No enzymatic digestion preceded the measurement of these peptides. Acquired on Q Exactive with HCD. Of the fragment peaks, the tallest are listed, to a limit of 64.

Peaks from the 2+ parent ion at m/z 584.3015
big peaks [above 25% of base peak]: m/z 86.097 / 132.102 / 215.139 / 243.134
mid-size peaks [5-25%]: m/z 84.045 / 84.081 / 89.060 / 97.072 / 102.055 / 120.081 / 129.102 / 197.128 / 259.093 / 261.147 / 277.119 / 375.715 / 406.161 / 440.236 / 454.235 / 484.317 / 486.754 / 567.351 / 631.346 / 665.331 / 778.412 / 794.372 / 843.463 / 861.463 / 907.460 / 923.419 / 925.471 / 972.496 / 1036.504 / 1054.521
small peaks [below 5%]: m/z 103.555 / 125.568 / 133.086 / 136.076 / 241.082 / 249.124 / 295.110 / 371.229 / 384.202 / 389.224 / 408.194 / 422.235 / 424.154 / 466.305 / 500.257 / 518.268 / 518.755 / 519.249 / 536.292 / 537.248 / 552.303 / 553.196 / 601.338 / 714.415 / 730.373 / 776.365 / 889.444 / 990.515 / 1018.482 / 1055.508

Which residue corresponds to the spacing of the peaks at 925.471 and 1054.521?
A residue mass of 129.043, that of glutamate (E), matches the observed gap of 129.050.

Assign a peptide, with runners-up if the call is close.
LEKLM(ox)FEEL
Probability: 99%

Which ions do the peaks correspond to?
84.045 → immonium E-H2O
84.081 → immonium K-NH3
86.097 → immonium L/I
102.055 → immonium E
120.081 → immonium F
132.102 → y1
215.139 → a2
241.082 → int EE-H2O
243.134 → b2
249.124 → int FE-CO
259.093 → int EE
261.147 → y2
277.119 → int FE
295.110 → int M(ox)F
371.229 → b3
389.224 → int KLM(ox)
406.161 → int FEE
408.194 → int LM(ox)F
424.154 → int M(ox)FE
454.235 → b7^2+
466.305 → b4-H2O
484.317 → b4
518.268 → int EKLM(ox)
518.755 → b8^2+
519.249 → y4-H2O
536.292 → int KLM(ox)F
537.248 → y4
552.303 → p-CH4SO^2+
553.196 → int M(ox)FEE
567.351 → b5-CH4SO
631.346 → b5
714.415 → b6-CH4SO
778.412 → b6
843.463 → b7-CH4SO
889.444 → b7-H2O
907.460 → b7
925.471 → y7
990.515 → y8-CH4SO
1018.482 → b8-H2O
1036.504 → b8
1054.521 → y8